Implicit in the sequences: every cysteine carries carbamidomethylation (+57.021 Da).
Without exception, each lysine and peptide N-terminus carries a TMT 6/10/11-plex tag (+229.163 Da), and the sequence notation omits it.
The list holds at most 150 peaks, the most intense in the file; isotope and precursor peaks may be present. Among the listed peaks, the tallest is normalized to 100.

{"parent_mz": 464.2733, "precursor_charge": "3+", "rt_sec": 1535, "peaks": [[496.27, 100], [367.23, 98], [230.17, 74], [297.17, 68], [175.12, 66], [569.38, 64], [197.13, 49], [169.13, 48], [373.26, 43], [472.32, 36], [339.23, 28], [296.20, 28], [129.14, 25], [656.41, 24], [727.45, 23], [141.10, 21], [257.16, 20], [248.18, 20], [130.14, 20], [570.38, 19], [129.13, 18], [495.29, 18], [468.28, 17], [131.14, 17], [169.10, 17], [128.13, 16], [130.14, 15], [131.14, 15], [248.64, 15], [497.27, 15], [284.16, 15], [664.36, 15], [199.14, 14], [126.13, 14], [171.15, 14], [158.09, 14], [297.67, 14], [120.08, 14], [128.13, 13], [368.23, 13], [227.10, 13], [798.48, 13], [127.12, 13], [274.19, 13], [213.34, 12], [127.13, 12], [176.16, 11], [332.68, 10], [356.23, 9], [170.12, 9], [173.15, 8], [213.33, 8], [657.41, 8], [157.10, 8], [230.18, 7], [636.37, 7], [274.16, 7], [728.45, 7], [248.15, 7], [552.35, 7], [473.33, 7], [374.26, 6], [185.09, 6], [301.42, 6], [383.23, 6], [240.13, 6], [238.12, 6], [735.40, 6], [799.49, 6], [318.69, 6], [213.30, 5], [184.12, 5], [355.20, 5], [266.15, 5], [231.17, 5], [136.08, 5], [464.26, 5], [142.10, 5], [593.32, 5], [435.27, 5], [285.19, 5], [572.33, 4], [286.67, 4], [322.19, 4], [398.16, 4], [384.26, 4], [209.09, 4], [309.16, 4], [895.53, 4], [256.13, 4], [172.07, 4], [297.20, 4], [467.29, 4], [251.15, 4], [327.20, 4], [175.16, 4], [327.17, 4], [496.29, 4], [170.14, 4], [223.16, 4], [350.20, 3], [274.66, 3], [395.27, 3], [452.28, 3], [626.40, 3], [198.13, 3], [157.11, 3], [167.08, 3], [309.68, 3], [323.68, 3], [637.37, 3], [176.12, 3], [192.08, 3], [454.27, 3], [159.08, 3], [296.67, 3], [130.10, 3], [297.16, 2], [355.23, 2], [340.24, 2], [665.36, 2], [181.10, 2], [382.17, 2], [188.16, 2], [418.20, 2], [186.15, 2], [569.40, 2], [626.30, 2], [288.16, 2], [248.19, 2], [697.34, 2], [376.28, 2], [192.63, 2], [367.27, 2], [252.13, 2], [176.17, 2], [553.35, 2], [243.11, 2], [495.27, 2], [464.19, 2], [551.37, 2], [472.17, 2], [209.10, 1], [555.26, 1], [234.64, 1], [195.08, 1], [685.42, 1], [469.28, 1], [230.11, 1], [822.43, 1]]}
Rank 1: HQ[+0.9840]PAASPVVVR (firm)
Mods: deamidation on Q2; Chemical formula: C59[13C]4H104N17[15N]O17; Backbone bonds with an ion: 10 of 10; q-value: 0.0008; Species: Mus musculus
Fragment assignments:
mz,ion
175.12,y1+
274.19,y2+
373.26,y3+
472.32,y4+
569.38,y5+
285.19,y5++
656.41,y6+
727.45,y7+
798.48,y8+
895.53,y9+
367.23,b1+
184.12,b1++
496.27,b2+
248.64,b2++
593.32,b3+
297.17,b3++
664.36,b4+
332.68,b4++
735.40,b5+
822.43,b6+
157.11,y1-H2O+
158.09,y1-NH3+
257.16,y2-NH3+
356.23,y3-NH3+
552.35,y5-NH3+
288.16,b3-H2O++
323.68,b4-H2O++
339.23,a1+
468.28,a2+
636.37,a4+
141.10,int(PA-CO)
157.10,int(SP-CO)
159.08,int(AS)
167.08,int(SP-H2O)
169.10,int(PA)
169.13,int(PV-CO)
171.15,int(VV-CO)
185.09,int(SP)
197.13,int(PV)
199.14,int(VV)
227.10,int(Q[+0.9840]P)
230.11,int(AAS)
238.12,int(ASP-H2O)
240.13,int(PAA)
256.13,int(ASP)
266.15,int(SPV-H2O)
284.16,int(SPV)
296.20,int(PVV)
327.17,int(PAAS)
355.20,int(ASPV)
383.23,int(SPVV)
395.27,int(PVVV)
230.17,whole tag
126.13,reporter ion
127.12,reporter ion
127.13,reporter ion
128.13,reporter ion
128.13,reporter ion
129.13,reporter ion
129.14,reporter ion
130.14,reporter ion
130.14,reporter ion
131.14,reporter ion
131.14,reporter ion
170.14,int(PV-CO) 13C
176.12,y1+ 13C
198.13,int(PV) 13C
231.17,whole tag 13C
297.67,b3++ 13C
340.24,a1+ 13C
368.23,b1+ 13C
374.26,y3+ 13C
469.28,a2+ 13C
473.33,y4+ 13C
497.27,b2+ 13C
553.35,y5-NH3+ 13C
570.38,y5+ 13C
637.37,a4+ 13C
657.41,y6+ 13C
665.36,b4+ 13C
728.45,y7+ 13C
799.49,y8+ 13C

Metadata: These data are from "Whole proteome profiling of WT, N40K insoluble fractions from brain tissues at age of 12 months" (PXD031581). Sampled organism(s): Mus musculus. Sample details: run type: fraction series; material: hippocampus; time: 12 months of age; extract: RIPA-insoluble fraction (8 M urea, 2% SDS); tmt mix: wild type and N40K transgenic; fraction: 33. The sample was digested using trypsin. Fragmentation: HCD; instrument: Q Exactive HF.